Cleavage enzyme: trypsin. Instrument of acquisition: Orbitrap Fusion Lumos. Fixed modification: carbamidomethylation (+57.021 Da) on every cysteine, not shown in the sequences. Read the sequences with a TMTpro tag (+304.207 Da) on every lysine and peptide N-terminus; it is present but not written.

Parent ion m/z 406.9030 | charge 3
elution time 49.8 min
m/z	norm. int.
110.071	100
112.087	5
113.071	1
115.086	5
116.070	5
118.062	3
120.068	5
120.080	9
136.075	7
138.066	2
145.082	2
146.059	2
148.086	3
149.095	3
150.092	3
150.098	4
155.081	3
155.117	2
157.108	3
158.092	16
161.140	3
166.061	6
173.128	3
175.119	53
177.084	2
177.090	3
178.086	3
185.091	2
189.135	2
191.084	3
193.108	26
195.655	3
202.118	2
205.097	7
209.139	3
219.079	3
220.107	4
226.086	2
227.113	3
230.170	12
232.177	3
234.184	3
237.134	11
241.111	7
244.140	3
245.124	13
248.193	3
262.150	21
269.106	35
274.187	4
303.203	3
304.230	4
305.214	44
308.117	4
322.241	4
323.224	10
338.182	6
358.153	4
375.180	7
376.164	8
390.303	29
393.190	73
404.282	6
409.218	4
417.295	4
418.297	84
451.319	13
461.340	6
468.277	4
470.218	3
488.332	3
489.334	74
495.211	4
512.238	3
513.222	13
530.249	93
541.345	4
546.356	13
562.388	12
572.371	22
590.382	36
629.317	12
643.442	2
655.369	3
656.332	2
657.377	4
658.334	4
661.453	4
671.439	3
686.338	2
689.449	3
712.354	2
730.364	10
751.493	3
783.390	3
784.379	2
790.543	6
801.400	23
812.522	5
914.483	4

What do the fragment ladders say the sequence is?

The precursor m/z of 406.9030 at charge 3+ translates to a neutral mass of 1217.687 Da.

Stepping through the y ions from the C-terminus, beginning from water plus a proton (19.018):
y1 175.119: +156.101 = R
y2 262.150: +87.031 = S
y3 393.190: +131.040 = M
y4 530.249: +137.059 = H
y5 629.317: +99.068 = V
y6 730.364: +101.047 = T
y7 801.400: +71.036 = A
Gap from the last y ion to MH+: 417.29 = L/I with the terminal +304.21

The b ladder begins at 1.007 (a proton) and is read from the N-terminus:
b1 418.297: +417.290 = L/I with the terminal +304.21
b2 489.334: +71.037 = A
b3 590.382: +101.048 = T
b4 689.449: +99.067 = V

LATVHMSR is the matched peptide, and its calculated mass is 1217.688 Da. Caveat: nothing in these steps tells L from I.

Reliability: 0.99
Fragment assignments: y1 at 175.119, y2 at 262.150, y3 at 393.190, y4 at 530.249, y5 at 629.317, y6 at 730.364, y7 at 801.400, b1 at 418.297, b2 at 489.334, b3 at 590.382, b4 at 689.449, y1-H2O at 157.108, y1-NH3 at 158.092, y2-H2O at 244.140, y2-NH3 at 245.124, y3-H2O at 375.180, y3-NH3 at 376.164, y4-H2O at 512.238, y4-NH3 at 513.222, y6-H2O at 712.354, y7-H2O at 783.390, y7-NH3 at 784.379, b3-H2O at 572.371, b4-H2O at 671.439, a1 at 390.303, a2 at 461.340, a3 at 562.388, a4 at 661.453, MS-CO internal at 191.084, VH-CO internal at 209.139, MS internal at 219.079, VH internal at 237.134, HM-CO internal at 241.111, HM internal at 269.106, TVH internal at 338.182, ATVH internal at 409.218, immonium H at 110.071, immonium R-NH3 at 112.087, cleaved tag at 305.214